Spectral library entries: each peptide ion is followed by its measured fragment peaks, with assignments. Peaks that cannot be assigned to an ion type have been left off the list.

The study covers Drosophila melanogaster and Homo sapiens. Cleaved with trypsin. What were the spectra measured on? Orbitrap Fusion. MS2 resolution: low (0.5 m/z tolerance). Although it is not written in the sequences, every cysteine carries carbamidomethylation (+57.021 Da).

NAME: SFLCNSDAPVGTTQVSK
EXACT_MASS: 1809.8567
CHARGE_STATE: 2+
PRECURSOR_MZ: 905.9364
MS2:
[147.06, 7] [y(1)]
[207.14, 24] [a(2)]
[234.19, 22] [y(2)]
[235.10, 44] [b(2)]
[333.18, 10] [y(3)]
[348.17, 19] [b(3)]
[458.88, 7] [y(9)++]
[461.22, 9] [y(4)]
[508.17, 5] [b(4)]
[562.27, 15] [y(5)]
[663.32, 8] [y(6)]
[692.19, 5] [b(6)-NH3]
[720.30, 38] [y(7)]
[721.28, 9] [y(7) M+1]
[878.26, 8] [b(8)-NH3]
[898.43, 6] [y(9)-H2O]
[916.42, 100] [y(9)]
[917.41, 32] [y(9) M+1]
[987.40, 30] [y(10)]
[988.41, 13] [y(10) M+1]
[1102.44, 21] [y(11)]
[1103.47, 8] [y(11) M+1]
[1189.47, 16] [y(12)]
[1190.48, 6] [y(12) M+1]
[1303.55, 7] [y(13)]
$$$$
Probability correct: 99%